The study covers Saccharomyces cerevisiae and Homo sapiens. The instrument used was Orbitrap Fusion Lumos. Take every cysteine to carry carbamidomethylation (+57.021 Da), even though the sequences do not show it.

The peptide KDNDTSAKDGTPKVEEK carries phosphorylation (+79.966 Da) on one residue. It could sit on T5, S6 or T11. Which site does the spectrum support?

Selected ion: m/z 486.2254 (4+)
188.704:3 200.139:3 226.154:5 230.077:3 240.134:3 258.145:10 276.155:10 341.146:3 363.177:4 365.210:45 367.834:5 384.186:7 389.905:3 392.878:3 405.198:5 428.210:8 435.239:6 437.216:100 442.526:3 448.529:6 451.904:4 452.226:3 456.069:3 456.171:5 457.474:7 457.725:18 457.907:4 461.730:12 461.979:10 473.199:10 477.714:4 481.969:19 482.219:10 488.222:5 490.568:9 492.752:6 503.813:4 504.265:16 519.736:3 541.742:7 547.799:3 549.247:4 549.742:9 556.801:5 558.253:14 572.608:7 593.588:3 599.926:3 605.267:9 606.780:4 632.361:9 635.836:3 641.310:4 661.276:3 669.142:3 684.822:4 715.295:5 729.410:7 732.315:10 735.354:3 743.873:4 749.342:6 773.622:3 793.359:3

Site assignment: T11 (KDNDTSAKDGT(+79.97)PKVEEK). Evidence: b9(2+) at 488.222, y9(2+) at 541.742 and b7 at 732.315. Fits T11. Does not fit S6. Compatible with b9(2+) at 488.222, y9(2+) at 541.742 and b7 at 732.315: T11. Not compatible: T5.

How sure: firm
What each peak is: 276.155 y2; 405.198 y3; 504.265 y4; 632.361 y5; 729.410 y6; 365.210 y6(2+); 541.742 y9(2+); 641.310 y11(2+); 684.822 y12(2+); 735.354 y13(2+); 490.568 y13(3+); 605.267 y16(3+); 473.199 b4; 661.276 b6; 732.315 b7; 488.222 b9(2+); 258.145 y2-18; 435.239 y8-98(2+); 492.752 y9-98(2+); 556.801 y10-98(2+); 635.836 y12-98(2+); 743.873 y14-98(2+); 341.146 b3-17; 456.171 b4-17; 715.295 b7-17; 558.253 b11-98(2+); 606.780 b12-98(2+); 461.730 parent-98(4+); 481.969 parent-17(4+); 200.139 AK internal; 226.154 PK internal; 230.077 DN internal; 461.979 parent-98(4+) iso1; 482.219 parent-17(4+) iso1